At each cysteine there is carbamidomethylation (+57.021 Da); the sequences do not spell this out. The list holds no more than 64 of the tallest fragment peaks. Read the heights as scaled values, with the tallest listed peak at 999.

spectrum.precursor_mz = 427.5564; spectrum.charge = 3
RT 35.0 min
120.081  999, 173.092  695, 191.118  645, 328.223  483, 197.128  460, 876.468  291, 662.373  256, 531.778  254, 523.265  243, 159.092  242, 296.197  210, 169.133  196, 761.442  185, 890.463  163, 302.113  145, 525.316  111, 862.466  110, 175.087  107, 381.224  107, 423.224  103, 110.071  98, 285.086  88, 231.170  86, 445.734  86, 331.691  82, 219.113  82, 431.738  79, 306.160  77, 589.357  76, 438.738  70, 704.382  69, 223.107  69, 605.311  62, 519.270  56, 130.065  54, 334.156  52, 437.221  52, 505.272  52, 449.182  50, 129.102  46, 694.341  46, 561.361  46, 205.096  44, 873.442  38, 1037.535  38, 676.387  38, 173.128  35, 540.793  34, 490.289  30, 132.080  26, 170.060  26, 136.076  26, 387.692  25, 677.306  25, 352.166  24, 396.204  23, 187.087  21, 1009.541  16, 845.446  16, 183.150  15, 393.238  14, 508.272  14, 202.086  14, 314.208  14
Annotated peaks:
| m/z | ion |
|---|---|
| 173.092 | y2 |
| 525.316 | y5 |
| 662.373 | y6 |
| 331.691 | y6²⁺ |
| 761.442 | y7 |
| 381.224 | y7²⁺ |
| 876.468 | y8 |
| 438.738 | y8²⁺ |
| 531.778 | y9²⁺ |
| 605.311 | y10²⁺ |
| 219.113 | b2 |
| 523.265 | y9-NH3²⁺ |
| 191.118 | a2 |
| 169.133 | int(PV-CO) |
| 197.128 | int(PV) |
| 302.113 | int(WD) |
| 306.160 | int(FW-CO) |
| 334.156 | int(FW) |
| 352.166 | int(DVH) |
| 393.238 | int(VHR) |
| 449.182 | int(FWD) |
| 490.289 | int(VHRP) |
| 110.071 | immonium H |
| 120.081 | immonium F |
| 159.092 | immonium W |
First choice: AFWDVHRPVPG
ID confidence: 0.99
PTMs: none
Share of listed intensity explained: 68%
Backbone bonds with an ion: 7 of 10
Peptide ends: one end was not made by the enzyme
Stretches of unproven order: R7-V9, P10-G11

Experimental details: Sample conditions: run type: standard; material: synthetic tryptic peptide pool. Instrument = Orbitrap Fusion ETD; fragmentation = HCD. Source: synthetic peptides.